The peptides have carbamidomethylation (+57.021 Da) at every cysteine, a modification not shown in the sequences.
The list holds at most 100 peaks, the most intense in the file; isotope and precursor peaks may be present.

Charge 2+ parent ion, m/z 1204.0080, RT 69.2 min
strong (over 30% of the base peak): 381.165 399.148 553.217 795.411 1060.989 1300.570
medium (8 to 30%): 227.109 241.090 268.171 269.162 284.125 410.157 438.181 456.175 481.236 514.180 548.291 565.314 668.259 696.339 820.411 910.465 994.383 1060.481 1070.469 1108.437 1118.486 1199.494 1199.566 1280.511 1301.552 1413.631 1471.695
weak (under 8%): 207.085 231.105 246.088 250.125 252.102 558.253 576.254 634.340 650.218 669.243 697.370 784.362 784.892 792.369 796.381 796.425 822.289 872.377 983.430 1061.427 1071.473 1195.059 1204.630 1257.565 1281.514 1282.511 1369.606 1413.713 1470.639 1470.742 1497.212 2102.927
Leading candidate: DGDPGPEGDPGLTECDVMNYIR, probability 0.90
Chemical formula: C99H151N27O39S2; Precursor mass error: -3.7 ppm; Bond coverage: 12 of 21; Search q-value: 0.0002
Fragment assignments: 795.411: y6; 399.148: int PEGD; 1300.570: y10; 1199.494: y9; 565.314: y4; 1070.469: y8; 1060.481: y19²⁺; 696.339: y5; 994.383: b11; 284.125: int GPE; 548.291: y4-NH3; 668.259: b7; 1413.631: y11; 784.362: y13²⁺; 822.289: b9-H2O; 983.430: y17²⁺; 1470.639: y12; 2102.927: y19-NH3; 1071.473: y8 M+1

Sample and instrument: The specimen is from Oncorhynchus mykiss. Experimental condition: material: posterior intestinal mucosa; treatment: mock exposure (sterile tryptic soya broth); time: 3 days post exposure; extract: FASP tryptic digest. enzyme=trypsin. The experiment used TripleTOF 5600 as its mass spectrometer.